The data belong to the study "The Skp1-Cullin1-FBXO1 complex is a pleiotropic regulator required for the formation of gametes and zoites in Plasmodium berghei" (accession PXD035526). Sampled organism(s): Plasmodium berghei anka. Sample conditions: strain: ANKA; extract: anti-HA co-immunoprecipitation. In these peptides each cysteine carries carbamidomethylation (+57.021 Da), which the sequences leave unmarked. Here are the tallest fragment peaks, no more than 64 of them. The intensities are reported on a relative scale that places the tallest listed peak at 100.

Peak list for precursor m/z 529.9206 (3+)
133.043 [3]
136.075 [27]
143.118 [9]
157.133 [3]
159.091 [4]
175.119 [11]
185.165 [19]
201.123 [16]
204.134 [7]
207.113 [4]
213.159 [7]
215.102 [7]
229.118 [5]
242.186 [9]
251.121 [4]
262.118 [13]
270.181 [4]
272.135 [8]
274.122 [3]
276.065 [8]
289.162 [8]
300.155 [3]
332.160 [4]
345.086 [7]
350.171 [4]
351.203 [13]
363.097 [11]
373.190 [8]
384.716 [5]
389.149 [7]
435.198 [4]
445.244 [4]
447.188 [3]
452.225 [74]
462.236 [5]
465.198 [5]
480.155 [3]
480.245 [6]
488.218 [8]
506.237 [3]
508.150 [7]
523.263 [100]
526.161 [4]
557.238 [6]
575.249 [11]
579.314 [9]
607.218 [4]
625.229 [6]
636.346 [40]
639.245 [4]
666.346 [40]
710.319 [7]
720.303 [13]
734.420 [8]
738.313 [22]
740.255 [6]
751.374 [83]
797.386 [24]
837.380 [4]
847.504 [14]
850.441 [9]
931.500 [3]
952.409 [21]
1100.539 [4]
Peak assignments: y(1) at 175.119, y(2) at 289.162, y(3) at 452.225, y(4) at 523.263, y(5) at 636.346, y(6) at 751.374, y(7) at 850.441, y(9) at 1100.539, b(2) at 213.159, b(3) at 373.190, b(4) at 488.218, b(5) at 575.249, b(6) at 738.313, b(7) at 837.380, b(8) at 952.409, y(2)-NH3 at 272.135, y(3)-NH3 at 435.198, y(4)-NH3 at 506.237, b(5)-H2O at 557.238, b(6)-H2O at 720.303, a(2) at 185.165, a(6) at 710.319, internal DL-CO at 201.123, internal VD at 215.102, internal DL at 229.118, internal LC at 274.122, internal CD at 276.065, internal DLA at 300.155, internal SYV-H2O at 332.160, internal CDS-H2O at 345.086, internal SYV at 350.171, internal CDS at 363.097, internal LCD at 389.149, internal LAYN at 462.236, internal DSYV at 465.198, internal CDSY at 526.161, Imm-C(cam) at 133.043, Imm-Y at 136.075
Shortlist:
  VLCDSYVDLAYNR, 99%
Calculated monoisotopic mass: 1586.7399 Da | Error: +0.0 ppm | Explained intensity: 73% | Cleavages seen: 11 of 12 | Order not fixed by the main ion series: V1-L2